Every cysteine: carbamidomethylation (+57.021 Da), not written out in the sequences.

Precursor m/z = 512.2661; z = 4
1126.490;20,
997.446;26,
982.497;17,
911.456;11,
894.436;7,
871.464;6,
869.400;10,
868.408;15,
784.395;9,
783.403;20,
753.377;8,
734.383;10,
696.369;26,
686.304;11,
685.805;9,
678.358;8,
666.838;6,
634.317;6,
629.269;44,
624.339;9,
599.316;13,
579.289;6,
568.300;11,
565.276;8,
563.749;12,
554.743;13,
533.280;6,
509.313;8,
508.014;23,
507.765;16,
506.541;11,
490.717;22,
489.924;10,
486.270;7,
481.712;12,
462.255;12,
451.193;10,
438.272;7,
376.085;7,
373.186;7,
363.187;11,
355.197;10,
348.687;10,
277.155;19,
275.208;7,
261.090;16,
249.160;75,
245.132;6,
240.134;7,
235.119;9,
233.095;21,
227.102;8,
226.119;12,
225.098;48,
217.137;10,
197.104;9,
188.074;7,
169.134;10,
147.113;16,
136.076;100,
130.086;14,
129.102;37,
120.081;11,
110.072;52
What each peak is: 110.07 -> immonium H; 225.10 -> b2; 129.10 -> y1-H2O; 696.37 -> y6; 508.01 -> precursor-NH3++++; 783.40 -> y7; 982.50 -> y9; 147.11 -> y1; 507.77 -> precursor-H2O++++; 130.09 -> y1-NH3; 599.32 -> y5; 226.12 -> b6+++; 462.26 -> y4; 363.19 -> y3; 120.08 -> immonium F; 911.46 -> y8; 568.30 -> b11++; 355.20 -> int PEK; 734.38 -> y14++; 451.19 -> b4; 489.92 -> y14+++; 348.69 -> y6++; 197.10 -> a2; 678.36 -> y6-H2O; 373.19 -> int PGAF; 486.27 -> int PGAFL; 894.44 -> y8-NH3; 579.29 -> b5; 666.84 -> b13-H2O++
Best candidate: HSPEKPGAFLAQSPHVSEK (0.99)
Elemental formula: C91H140N26O28
Precursor error: +1.1 ppm
Cleavages seen: 12 of 18
Residues the ladder does not order: H1-S2, P3-E4, G7-L10, S17-E18

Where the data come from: The origin of the sample is Homo sapiens. Fragmentation by HCD.